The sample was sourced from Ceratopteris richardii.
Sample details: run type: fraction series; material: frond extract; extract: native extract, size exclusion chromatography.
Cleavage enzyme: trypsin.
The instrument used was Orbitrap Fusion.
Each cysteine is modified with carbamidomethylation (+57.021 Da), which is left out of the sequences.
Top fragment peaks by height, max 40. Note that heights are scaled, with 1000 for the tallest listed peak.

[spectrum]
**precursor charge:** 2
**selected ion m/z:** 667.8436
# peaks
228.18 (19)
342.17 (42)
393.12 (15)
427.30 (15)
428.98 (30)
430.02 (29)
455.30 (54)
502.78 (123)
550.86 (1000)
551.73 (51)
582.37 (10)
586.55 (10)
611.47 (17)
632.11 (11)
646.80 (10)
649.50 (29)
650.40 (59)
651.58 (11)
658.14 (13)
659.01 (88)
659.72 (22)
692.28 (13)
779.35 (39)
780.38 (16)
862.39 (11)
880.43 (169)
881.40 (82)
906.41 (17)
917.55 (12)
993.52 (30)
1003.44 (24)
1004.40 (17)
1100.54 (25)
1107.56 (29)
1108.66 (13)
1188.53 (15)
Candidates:
1. LNNITSSDTELK, 0.90
Mods: none
Error: +0.1 ppm
Bonds covered: 5 of 11
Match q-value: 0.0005
Source protein: 3-hydroxyisobutyrate dehydrogenase (KP509_30G019000, A0A8T2R235)
Position in protein: 299-310
Species: Ceratopteris richardii
Fragment matches: 342.17 = b3 | 779.35 = y7 | 862.39 = y8-H2O | 880.43 = y8 | 993.52 = y9 | 1107.56 = y10 | 1188.53 = b11